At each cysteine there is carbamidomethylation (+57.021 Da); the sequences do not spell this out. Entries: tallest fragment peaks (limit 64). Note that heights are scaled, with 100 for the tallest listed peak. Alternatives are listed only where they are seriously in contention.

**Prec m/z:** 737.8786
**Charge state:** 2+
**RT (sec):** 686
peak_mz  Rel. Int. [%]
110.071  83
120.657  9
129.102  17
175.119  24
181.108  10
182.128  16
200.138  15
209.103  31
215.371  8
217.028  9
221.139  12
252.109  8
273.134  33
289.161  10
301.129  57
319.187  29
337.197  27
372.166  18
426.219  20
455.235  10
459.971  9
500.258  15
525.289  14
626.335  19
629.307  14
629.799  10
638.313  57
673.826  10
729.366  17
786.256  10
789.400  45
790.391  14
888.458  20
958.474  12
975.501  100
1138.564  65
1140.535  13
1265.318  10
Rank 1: KAHYSVYTVHNR
ID confidence: confident
Other candidates: -
Modifications: none; Molecular formula: C66H99N21O18; Monoisotopic mass: 1473.7477 Da; Share of listed intensity explained: 87%; Cleavages seen: 11 of 11; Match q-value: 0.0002; From protein: Proteoglycan 4 isoform X1 (LOC106584136, A0A1S3PA95); Species: Salmo salar; Neutral mass: 1473.743 Da; Order not shown by the fragments: none
Fragment assignments:
  110.071 imm H
  175.119 y1
  181.108 internal AH-CO
  182.128 b2-H2O
  200.138 b2
  209.103 internal AH
  252.109 internal HN
  273.134 internal HY-CO
  289.161 y2
  301.129 internal HY
  319.187 b3-H2O
  337.197 b3
  372.166 internal AHY
  426.219 y3
  500.258 b4
  525.289 y4
  626.335 y5
  629.307 y10-H2O++
  629.799 y10-NH3++
  638.313 y10++
  673.826 y11++
  729.366 precursor-NH3++
  789.400 y6
  888.458 y7
  958.474 y8-NH3
  975.501 y8
  1138.564 y9

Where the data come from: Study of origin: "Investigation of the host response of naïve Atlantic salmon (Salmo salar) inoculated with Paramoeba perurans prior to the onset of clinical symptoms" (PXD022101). Taxonomy: Salmo salar. Recorded for this sample: material: blood serum. Digest: trypsin. Peptides were fragmented with HCD and the spectra were recorded on Q Exactive.